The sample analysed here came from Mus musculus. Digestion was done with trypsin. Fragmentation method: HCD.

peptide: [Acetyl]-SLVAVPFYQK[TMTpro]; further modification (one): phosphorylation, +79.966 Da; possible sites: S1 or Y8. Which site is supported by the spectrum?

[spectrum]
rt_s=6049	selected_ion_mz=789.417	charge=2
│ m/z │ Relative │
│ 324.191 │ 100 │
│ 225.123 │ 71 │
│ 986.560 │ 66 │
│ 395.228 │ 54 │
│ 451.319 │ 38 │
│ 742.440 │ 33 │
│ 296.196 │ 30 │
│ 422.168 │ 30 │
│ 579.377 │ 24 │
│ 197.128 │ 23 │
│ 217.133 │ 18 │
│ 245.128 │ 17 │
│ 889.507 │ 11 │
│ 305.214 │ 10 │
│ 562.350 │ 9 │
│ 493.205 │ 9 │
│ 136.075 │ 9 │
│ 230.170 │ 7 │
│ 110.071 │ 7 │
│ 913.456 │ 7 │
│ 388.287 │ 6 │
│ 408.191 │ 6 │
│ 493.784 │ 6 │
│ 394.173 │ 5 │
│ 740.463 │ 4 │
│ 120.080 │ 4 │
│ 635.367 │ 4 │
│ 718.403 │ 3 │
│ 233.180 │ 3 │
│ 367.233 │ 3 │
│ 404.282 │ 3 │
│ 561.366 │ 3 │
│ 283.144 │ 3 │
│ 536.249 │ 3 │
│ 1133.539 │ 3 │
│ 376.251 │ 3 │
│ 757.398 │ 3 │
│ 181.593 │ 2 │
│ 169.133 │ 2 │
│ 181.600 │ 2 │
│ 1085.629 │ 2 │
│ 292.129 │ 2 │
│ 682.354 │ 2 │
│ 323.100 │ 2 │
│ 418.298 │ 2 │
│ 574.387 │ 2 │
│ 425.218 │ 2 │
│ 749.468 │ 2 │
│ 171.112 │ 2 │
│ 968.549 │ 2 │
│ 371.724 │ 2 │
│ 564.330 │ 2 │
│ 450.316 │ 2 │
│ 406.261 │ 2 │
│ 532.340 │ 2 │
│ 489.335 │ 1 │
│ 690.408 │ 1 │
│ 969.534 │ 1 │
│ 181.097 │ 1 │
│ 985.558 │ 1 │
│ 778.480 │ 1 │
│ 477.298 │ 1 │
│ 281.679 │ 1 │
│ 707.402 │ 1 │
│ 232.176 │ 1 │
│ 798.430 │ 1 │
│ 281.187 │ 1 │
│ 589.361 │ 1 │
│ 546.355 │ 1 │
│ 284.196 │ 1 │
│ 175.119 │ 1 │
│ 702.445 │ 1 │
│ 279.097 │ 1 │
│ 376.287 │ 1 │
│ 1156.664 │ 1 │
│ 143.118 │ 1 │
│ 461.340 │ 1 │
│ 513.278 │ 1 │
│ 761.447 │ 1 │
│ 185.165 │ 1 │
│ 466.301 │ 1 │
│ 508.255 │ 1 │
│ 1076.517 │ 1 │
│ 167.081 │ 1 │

The modified site is S1, giving [Acetyl]-S[Phospho]LVAVPFYQK[TMTpro]. With the modification on S1 there is a fit to b3 at 422.168, y3 at 742.440 and y5 at 986.560; with it on Y8 there is not.

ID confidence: 0.99
Peak assignments: y1 at 451.319, y2 at 579.377, y3 at 742.440, y4 at 889.507, y5 at 986.560, y5²⁺ at 493.784, y6 at 1085.629, y7 at 1156.664, b2 at 323.100, b3 at 422.168, b4 at 493.205, y2-H2O at 561.366, y2-NH3 at 562.350, y5-NH3 at 969.534, b2-H3PO4 at 225.123, b3-H3PO4 at 324.191, b4-H3PO4 at 395.228, a3 at 394.173, VA-CO internal at 143.118, VP-CO internal at 169.133, VA internal at 171.112, VP internal at 197.128, PF-CO internal at 217.133, PF internal at 245.128, LVA internal at 284.196, YQ internal at 292.129, VAVP internal at 367.233, PFY internal at 408.191, PFYQ internal at 536.249, imm(F) at 120.080, imm(Y) at 136.075, cleaved tag at 305.214